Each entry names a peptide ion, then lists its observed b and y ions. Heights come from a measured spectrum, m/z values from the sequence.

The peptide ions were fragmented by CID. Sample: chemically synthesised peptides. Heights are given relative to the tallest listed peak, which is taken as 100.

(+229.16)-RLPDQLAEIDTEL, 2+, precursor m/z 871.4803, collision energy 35
386.271	8	b1
499.355	4	b2
512.311	6	b7++
576.832	17	b8++
596.408	6	b3
633.374	6	b9++
690.888	62	b10++
711.435	19	b4
719.346	6	y6
741.412	12	b11++
790.383	4	y7
805.933	29	b12++
839.494	100	b5
952.578	2	b6
1023.615	4	b7
1152.657	6	b8

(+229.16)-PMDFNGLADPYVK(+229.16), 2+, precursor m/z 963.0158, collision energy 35
376.276	11	y1
458.263	2	b2
475.344	5	y2
573.290	20	b3
638.407	2	y3
720.359	3	b4
734.388	4	y11++
735.460	100	y4
834.402	5	b5
850.487	4	y5
891.423	4	b6
921.524	5	y6
1004.507	8	b7
1075.544	6	b8
1091.630	3	y8
1190.571	87	b9
1205.673	2	y9
1352.741	11	y10
1450.687	1	b11
1549.756	5	b12

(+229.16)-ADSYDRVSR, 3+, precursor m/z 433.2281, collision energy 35
131.579	2	y2++
175.119	10	y1
259.164	56	y4++
262.151	9	y2
301.207	5	b1
316.677	4	y5++
361.219	18	y3
398.209	10	y6++
416.234	100	b2
441.725	95	y7++
469.232	17	b6++
499.239	8	y8++
503.266	21	b3
517.320	4	y4
518.767	6	b7++
562.283	21	b8++
632.347	1	y5
666.330	6	b4
781.357	21	b5

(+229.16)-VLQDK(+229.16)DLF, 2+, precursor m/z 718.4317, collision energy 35
329.239	8	b1
442.323	5	b2
521.837	4	b5++
570.381	5	b3
579.350	100	b6++
635.892	26	b7++
685.408	33	b4
751.455	22	y4
866.482	5	y5
994.541	4	y6
1107.625	13	y7

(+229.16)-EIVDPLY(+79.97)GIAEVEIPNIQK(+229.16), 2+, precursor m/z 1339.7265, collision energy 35
376.276	1	y1
472.297	7	b2
504.334	5	y2
571.365	12	b3
617.418	4	y3
685.398	4	y10++
686.392	85	b4
731.461	2	y4
783.445	1	b5
828.514	100	y5
891.966	1	y13++
896.529	5	b6
941.598	22	y6
948.508	1	y14++
997.034	1	y15++
1054.547	2	y16++
1070.641	25	y7
1139.559	12	b7
1160.624	1	y18++
1169.709	17	y8
1196.580	7	b8
1298.752	13	y9
1309.664	16	b9
1369.789	14	y10
1380.701	8	b10
1482.873	3	y11
1509.744	14	b11
1539.894	11	y12
1608.812	16	b12
1737.855	17	b13
1782.924	3	y13
1850.939	44	b14
1896.008	9	y14
1993.061	42	y15

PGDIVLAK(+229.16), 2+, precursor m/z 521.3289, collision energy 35
270.108	28	b3
330.236	2	y4++
376.276	55	y1
383.193	33	b4
444.292	2	y6++
447.313	84	y2
472.803	4	y7++
482.261	66	b5
560.397	100	y3
595.345	43	b6
659.465	51	y4
666.382	26	b7
772.549	3	y5
887.576	4	y6
944.598	1	y7

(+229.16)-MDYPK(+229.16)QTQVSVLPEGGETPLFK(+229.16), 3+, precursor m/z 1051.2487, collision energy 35
376.276	13	y1
476.238	10	b2
510.800	1	y7++
523.344	3	y2
539.311	2	y8++
547.309	1	b5++
603.832	2	y9++
611.339	2	b6++
636.428	1	y3
639.301	3	b3
652.358	8	y10++
661.863	2	b7++
708.900	3	y11++
725.892	14	b8++
733.481	22	y4
736.354	2	b4
758.435	1	y12++
775.426	25	b9++
801.951	3	y13++
818.942	18	b10++
834.529	10	y5
851.485	3	y14++
868.476	38	b11++
915.514	9	y15++
925.018	100	b12++
963.571	7	y6
966.038	4	y16++
973.545	11	b13++
1020.593	18	y7
1030.067	20	y17++
1066.577	2	b15++
1077.614	8	y8
1093.612	3	b5
1095.088	3	b16++
1159.609	9	b17++
1206.657	4	y9
1208.696	4	y18++
1210.133	6	b18++
1221.670	2	b6
1257.223	4	y19++
1258.659	3	b19++
1303.710	62	y10
1315.201	3	b20++
1322.718	2	b7
1338.754	14	y20++
1388.735	6	b21++
1396.268	2	y21++
1416.794	11	y11
1515.862	2	y12
1549.845	2	b9
1602.894	5	y13
1701.962	3	y14
1735.945	2	b11
1849.029	4	b12
1946.082	5	b13

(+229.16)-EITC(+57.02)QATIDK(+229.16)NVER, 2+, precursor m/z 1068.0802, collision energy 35
359.213	9	b1
472.297	10	b2
517.273	2	y4
573.345	7	b3
701.896	3	y10++
733.375	7	b4
781.912	2	y11++
809.947	3	b10++
832.435	4	y12++
861.434	14	b5
866.969	3	b11++
874.531	100	y5
888.977	20	y13++
916.503	4	b12++
932.471	13	b6
981.024	15	b13++
989.558	45	y6
1033.519	12	b7
1102.642	6	y7
1146.603	6	b8
1203.689	10	y8
1261.630	70	b9
1274.727	11	y9
1402.785	4	y10
1562.816	6	y11
1618.887	2	b10
1663.864	9	y12
1732.930	1	b11
1776.948	7	y13
1831.999	1	b12
1961.041	10	b13

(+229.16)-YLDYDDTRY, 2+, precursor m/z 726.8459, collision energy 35
338.182	1	y2
393.234	4	b1
439.230	80	y3
506.318	4	b2
554.257	13	y4
621.345	38	b3
636.309	14	b8++
669.284	2	y5
784.408	3	b4
832.347	27	y6
899.435	20	b5
947.374	3	y7
1014.462	100	b6
1060.458	4	y8
1115.509	2	b7

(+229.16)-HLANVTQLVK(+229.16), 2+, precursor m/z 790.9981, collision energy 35
367.229	63	b1
376.276	100	y1
382.734	1	b5++
433.258	2	b6++
458.805	3	y6++
475.344	56	y2
480.313	56	b2
497.288	3	b7++
551.350	37	b3
553.830	7	b8++
588.428	36	y3
603.364	2	b9++
665.393	58	b4
716.487	29	y4
764.462	55	b5
817.534	74	y5
865.509	15	b6
916.603	24	y6
993.568	40	b7
1030.646	57	y7
1101.683	77	y8
1106.652	52	b8
1205.720	76	b9
1214.767	69	y9